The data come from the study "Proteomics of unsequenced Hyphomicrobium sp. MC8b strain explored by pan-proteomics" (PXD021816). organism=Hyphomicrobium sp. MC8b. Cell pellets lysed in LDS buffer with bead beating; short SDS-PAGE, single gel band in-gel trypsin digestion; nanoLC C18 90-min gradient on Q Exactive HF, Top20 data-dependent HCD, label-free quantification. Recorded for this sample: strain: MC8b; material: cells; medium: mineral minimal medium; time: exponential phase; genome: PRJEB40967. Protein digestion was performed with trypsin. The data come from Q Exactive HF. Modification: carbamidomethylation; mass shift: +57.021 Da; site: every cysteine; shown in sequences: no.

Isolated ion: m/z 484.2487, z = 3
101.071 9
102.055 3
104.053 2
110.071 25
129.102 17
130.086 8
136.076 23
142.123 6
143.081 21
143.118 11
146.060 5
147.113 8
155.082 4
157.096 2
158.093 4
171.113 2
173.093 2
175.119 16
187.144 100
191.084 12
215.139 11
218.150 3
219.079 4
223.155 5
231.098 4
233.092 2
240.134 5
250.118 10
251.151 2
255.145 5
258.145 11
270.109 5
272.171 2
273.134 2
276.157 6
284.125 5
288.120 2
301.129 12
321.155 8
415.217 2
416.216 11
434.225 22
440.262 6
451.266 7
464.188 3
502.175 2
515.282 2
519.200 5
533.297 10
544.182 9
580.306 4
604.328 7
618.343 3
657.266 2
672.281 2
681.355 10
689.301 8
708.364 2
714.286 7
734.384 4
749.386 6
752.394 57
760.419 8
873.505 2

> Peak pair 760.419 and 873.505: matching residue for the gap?
A residue mass of 113.084, that of leucine or isoleucine (L/I), matches the observed gap of 113.086.

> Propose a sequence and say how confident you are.
NYYHIGVAVGTEK
Estimated probability: 99%

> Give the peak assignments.
110.071 (immonium H), 136.076 (immonium Y), 434.225 (y4), 129.102 (y1-H2O), 416.216 (y4-H2O), 258.145 (y2-H2O), 533.297 (y5), 250.118 (a2), 130.086 (y1-NH3), 147.113 (y1), 760.419 (y8), 604.328 (y6), 276.157 (y2), 270.109 (int GTE-H2O), 102.055 (immonium E), 873.505 (y9), 288.120 (int GTE), 515.282 (y5-H2O)
Probably co-isolated: TIATEIYR, 2+, precursor 483.77. Ions: 175.119 (y1), 215.139 (b2), 451.266 (y3), 580.306 (y4), 681.355 (y5), 752.394 (y6)